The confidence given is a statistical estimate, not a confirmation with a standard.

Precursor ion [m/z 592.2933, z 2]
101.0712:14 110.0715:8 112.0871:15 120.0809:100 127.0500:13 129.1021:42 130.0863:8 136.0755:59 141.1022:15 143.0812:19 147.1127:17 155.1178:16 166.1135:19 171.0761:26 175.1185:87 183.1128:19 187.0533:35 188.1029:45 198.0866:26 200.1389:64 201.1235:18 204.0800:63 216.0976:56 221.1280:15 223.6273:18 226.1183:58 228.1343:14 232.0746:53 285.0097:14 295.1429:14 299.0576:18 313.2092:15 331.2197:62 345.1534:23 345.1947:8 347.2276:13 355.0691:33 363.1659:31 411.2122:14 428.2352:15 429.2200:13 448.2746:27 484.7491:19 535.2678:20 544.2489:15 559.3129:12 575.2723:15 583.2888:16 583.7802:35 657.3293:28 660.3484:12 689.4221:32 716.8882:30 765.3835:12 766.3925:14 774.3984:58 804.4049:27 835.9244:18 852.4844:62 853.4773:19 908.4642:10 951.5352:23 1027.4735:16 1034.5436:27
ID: NTFFLDDRR [90%]
Mass error: -5.2 ppm | Explained intensity: 38% | Bond coverage: 5 of 8 | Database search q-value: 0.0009 | Observed mass: 1182.572 Da | Residues the ladder does not order: F4-D7
Interpreted peaks:
- 112.0871: imm R-NH3
- 120.0809: imm F
- 175.1185: y1
- 188.1029: a2
- 198.0866: b2-H2O
- 216.0976: b2
- 313.2092: y2-H2O
- 331.2197: y2
- 345.1534: b3-H2O
- 363.1659: b3
- 411.2122: y6++
- 428.2352: y3-H2O
- 429.2200: y3-NH3
- 484.7491: y7++
- 535.2678: y8++
- 544.2489: y4-NH3
- 583.2888: prec-H2O++
- 583.7802: prec-NH3++
- 657.3293: y5-NH3
- 804.4049: y6-NH3

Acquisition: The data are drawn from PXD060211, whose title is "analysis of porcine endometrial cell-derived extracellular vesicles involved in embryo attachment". organism=Sus scrofa domesticus. Protein digestion was performed with trypsin. Measured on Q Exactive.